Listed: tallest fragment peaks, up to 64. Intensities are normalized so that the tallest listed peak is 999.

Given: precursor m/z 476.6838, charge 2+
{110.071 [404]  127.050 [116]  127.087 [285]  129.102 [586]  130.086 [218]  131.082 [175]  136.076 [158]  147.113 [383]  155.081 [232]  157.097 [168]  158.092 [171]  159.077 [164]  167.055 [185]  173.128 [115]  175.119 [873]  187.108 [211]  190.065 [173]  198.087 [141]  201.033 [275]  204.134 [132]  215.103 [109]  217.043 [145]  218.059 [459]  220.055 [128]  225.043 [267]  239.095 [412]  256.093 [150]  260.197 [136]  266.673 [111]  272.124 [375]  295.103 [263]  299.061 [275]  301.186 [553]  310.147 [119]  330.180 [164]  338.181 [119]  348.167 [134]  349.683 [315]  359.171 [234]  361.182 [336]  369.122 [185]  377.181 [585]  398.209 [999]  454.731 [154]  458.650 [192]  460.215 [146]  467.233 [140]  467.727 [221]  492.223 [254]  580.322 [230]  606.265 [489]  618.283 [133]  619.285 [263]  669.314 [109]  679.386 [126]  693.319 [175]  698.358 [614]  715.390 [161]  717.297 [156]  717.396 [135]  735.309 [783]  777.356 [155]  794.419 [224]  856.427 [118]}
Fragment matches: y1-NH3+ 158.092; y1+ 175.119; a2+ 190.065; b2+ 218.059; y3+ 361.182; y4+ 492.223; y5+ 606.265; y6-H2O+ 717.297; y6+ 735.309
Proposed sequence: GC(cam)ENMGER
How sure: 0.99
Formula: C34H57N13O15S2 | Theoretical neutral mass: 951.3539 Da | Precursor error: -0.8 ppm | Bond coverage: 5 of 7 | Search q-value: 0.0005 | Protein match: Nucleolar protein NOP52/RRP1 (A0A0F7SU92) | Order not fixed by the main ion series: G1-C2, G6-E7

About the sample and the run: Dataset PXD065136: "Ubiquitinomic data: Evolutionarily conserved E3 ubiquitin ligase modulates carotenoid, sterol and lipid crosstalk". Sample origin: Phaffia rhodozyma. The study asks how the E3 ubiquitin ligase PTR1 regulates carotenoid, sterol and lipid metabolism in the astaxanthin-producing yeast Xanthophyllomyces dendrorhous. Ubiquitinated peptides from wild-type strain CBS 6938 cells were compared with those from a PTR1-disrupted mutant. Digestion protease: trypsin. The measurements used Q Exactive HF-X as the mass spectrometer and HCD for fragmentation.